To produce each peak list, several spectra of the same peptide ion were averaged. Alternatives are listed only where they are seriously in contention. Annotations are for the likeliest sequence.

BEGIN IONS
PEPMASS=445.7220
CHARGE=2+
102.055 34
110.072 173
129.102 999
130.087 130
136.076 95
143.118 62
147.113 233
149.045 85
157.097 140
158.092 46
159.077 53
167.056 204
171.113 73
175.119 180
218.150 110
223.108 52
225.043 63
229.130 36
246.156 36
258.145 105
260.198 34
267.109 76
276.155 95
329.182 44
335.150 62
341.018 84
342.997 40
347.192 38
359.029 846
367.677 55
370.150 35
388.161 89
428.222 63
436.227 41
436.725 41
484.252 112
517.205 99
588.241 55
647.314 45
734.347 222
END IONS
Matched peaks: [(147.11, "y1 +K"), (218.15, "y2 +A"), (347.19, "y3 +E"), (484.25, "y4 +H"), (647.31, "y5 +Y"), (734.35, "y6 +S"), (367.68, "y6^2"), (157.10, "b2 +GV"), (130.09, "y1-NH3"), (329.18, "y3-H2O"), (129.10, "a2"), (267.11, "internal-HE"), (370.15, "internal-SYH-H2O"), (388.16, "internal-SYH"), (517.21, "internal-SYHE"), (102.06, "Imm-E"), (110.07, "Imm-H"), (136.08, "Imm-Y")]
Match: GVSYHEAK
How sure: 99%
Competing matches: none
PTMs: none
Formula: C39H59N11O13
Calculated monoisotopic mass: 889.4294 Da
Matched intensity: 54%
Source protein: Quinoprotein glucose dehydrogenase (gcd, P15877)
Residues: 267-274

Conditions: The sample was sourced from Escherichia coli. Fragmentation was carried out by HCD.